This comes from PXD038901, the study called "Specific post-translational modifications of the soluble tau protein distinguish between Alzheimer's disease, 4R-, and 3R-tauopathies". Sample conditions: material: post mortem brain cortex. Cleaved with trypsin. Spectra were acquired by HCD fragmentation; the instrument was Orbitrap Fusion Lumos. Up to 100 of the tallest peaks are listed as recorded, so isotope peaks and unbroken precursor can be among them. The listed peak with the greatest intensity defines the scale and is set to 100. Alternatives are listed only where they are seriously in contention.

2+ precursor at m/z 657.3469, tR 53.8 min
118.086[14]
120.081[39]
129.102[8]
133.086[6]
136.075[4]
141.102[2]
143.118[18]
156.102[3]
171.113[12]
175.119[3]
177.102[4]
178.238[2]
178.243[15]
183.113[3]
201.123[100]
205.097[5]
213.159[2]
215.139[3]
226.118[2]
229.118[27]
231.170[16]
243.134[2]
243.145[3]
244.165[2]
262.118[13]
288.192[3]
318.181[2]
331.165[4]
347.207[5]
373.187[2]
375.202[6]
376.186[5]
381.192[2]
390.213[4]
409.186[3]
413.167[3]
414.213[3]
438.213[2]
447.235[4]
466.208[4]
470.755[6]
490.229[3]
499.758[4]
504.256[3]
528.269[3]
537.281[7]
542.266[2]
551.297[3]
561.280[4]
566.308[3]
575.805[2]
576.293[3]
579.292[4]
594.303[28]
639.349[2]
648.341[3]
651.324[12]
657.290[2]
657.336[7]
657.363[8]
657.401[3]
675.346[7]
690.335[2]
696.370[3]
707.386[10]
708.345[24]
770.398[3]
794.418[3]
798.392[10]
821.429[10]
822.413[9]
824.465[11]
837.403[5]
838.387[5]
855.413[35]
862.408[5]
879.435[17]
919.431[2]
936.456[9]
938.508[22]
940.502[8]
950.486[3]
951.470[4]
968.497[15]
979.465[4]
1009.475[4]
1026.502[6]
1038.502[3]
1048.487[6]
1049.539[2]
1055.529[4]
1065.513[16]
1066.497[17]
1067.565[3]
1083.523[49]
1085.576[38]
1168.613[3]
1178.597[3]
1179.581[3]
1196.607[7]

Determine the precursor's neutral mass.
It comes to 1312.679 Da, via (m/z − 1.00728) × 2.

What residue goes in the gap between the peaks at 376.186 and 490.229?
Gap of 114.043 observed, consistent with residue mass 114.043 for asparagine (N).

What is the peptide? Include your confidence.
1) DIFNKGFGFGLV | very strong

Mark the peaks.
118.086 y1
120.081 F immonium
143.118 int(GL-28)
171.113 int(GL)
177.102 int(GF-28)
201.123 a2
205.097 int(GF)
213.159 y2-18
229.118 b2
231.170 y2
243.145 int(NK)
262.118 int(FN)
288.192 y3
318.181 int(FGL)
375.202 int(IFN)
376.186 b3
390.213 int(FNK)
409.186 int(GFGF)
447.235 int(FNKG)
490.229 b4
542.266 b10(2+)
639.349 y6
648.341 p-18(2+)
675.346 b6
696.370 y7
794.418 a7
822.413 b7
824.465 y8
862.408 b8-17
879.435 b8
938.508 y9
1009.475 b9-17
1026.502 b9
1055.529 a10
1065.513 b10-18
1066.497 b10-17
1083.523 b10
1085.576 y10
1168.613 a11
1178.597 b11-18
1179.581 b11-17
1196.607 b11

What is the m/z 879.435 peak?
That peak, m/z 879.435, is b8: the first 8 residues (DIFNKGFG), charge 1+.